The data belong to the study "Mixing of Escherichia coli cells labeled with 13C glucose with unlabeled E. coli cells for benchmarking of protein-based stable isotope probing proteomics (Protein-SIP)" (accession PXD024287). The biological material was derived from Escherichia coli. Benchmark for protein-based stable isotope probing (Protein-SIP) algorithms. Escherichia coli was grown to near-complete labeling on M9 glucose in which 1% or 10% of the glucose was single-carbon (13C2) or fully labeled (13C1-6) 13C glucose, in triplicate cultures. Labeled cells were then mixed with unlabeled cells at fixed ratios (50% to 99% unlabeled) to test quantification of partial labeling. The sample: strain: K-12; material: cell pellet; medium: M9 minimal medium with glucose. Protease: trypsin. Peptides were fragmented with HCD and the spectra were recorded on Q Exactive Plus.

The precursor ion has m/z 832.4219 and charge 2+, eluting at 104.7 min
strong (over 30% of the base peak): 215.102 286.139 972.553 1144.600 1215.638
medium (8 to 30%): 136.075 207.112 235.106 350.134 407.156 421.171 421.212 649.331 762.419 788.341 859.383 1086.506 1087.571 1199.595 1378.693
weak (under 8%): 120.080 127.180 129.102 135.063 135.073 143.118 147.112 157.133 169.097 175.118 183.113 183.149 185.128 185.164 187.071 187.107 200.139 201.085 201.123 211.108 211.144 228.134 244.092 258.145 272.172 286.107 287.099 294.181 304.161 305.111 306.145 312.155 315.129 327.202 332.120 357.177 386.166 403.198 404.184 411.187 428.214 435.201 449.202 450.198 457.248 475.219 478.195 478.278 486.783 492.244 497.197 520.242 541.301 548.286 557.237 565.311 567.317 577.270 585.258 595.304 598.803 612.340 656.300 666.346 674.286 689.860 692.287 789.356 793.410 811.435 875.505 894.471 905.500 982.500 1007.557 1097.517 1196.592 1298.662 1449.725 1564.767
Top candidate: VDAYAGDPILTLMER
Assignment confidence: 99%
Mods: none
Chemical formula: C73H118N18O24S
Explained intensity: 72%
Backbone bonds with an ion: 14 of 14
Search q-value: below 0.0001
Source protein: Aromatic-amino-acid aminotransferase (tyrB, P04693)
Residues: 5-19
Taxon: Escherichia coli
Fragment assignments:
m/z 136.075: immonium Y
m/z 175.118: y1
m/z 183.149: internal-PI-CO
m/z 187.071: internal-DA
m/z 187.107: a2
m/z 207.112: internal-AY-CO
m/z 211.144: internal-PI
m/z 215.102: b2
m/z 235.106: internal-AY
m/z 244.092: internal-AGD
m/z 258.145: a3
m/z 286.139: b3
m/z 304.161: y2
m/z 306.145: internal-AYA
m/z 350.134: internal-DAY
m/z 407.156: internal-YAGD
m/z 421.171: internal-DAYA
m/z 435.201: y3
m/z 449.202: b4
m/z 475.219: internal-TLME
m/z 486.783: y8++
m/z 492.244: a5
m/z 520.242: b5
m/z 548.286: y4
m/z 649.331: y5
m/z 674.286: b7-H2O
m/z 689.860: y12++
m/z 692.287: b7
m/z 762.419: y6
m/z 875.505: y7
m/z 972.553: y8
m/z 1087.571: y9
m/z 1144.600: y10
m/z 1215.638: y11
m/z 1378.693: y12
m/z 1449.725: y13
m/z 1564.767: y14